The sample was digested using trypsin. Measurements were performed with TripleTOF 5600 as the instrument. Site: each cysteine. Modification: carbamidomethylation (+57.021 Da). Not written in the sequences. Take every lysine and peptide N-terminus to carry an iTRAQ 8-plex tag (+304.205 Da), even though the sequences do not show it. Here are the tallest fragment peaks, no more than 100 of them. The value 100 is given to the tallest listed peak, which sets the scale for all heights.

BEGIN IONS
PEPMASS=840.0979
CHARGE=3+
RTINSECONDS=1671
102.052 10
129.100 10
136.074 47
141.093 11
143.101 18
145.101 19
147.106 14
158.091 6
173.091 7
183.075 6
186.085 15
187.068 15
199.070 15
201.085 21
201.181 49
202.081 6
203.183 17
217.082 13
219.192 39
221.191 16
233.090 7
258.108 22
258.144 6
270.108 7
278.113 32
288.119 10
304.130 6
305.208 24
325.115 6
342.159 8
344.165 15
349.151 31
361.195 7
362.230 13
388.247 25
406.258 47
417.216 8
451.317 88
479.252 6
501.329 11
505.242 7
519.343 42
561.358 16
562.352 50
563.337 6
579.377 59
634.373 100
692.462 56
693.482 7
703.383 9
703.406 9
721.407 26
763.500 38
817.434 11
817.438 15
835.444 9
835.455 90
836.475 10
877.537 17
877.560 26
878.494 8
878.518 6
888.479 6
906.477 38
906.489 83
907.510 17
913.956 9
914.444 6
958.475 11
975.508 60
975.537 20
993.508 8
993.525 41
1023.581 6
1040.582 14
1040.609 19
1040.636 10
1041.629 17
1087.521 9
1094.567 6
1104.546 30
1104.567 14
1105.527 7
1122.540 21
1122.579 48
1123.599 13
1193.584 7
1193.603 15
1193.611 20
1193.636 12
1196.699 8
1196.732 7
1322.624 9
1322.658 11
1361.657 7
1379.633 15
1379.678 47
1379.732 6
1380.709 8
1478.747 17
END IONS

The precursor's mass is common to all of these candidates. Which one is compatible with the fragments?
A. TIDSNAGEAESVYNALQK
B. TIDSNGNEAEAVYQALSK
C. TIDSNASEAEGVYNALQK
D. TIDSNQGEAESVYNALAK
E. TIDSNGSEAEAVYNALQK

(C)
b and y ions that find a matching peak: 14 for A, 6 for B, 19 for C, 6 for D and 13 for E.

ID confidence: 99%
Peak annotations: 136.074 immonium Y; 199.070 int SE-H2O; 202.081 int SN; 217.082 int SE; 258.108 int AEG; 270.108 int ASE-H2O; 278.113 int YN; 288.119 int ASE; 349.151 int YNA; 406.258 b1; 451.317 y1; 501.329 b2-H2O; 519.343 b2; 562.352 y2-NH3; 579.377 y2; 634.373 b3; 692.462 y3; 703.383 b4-H2O; 721.407 b4; 763.500 y4; 817.438 b5-H2O; 835.444 b5; 877.537 y5; 878.494 a6; 888.479 b6-H2O; 906.489 b6; 975.508 b7-H2O; 993.508 b7; 1023.581 y6-NH3; 1040.609 y6; 1094.567 a8; 1104.546 b8-H2O; 1105.527 b8-NH3; 1122.540 b8; 1193.603 b9; 1196.699 y8; 1322.624 b10; 1361.657 b11-H2O; 1379.678 b11; 1379.732 y10-NH3; 1478.747 b12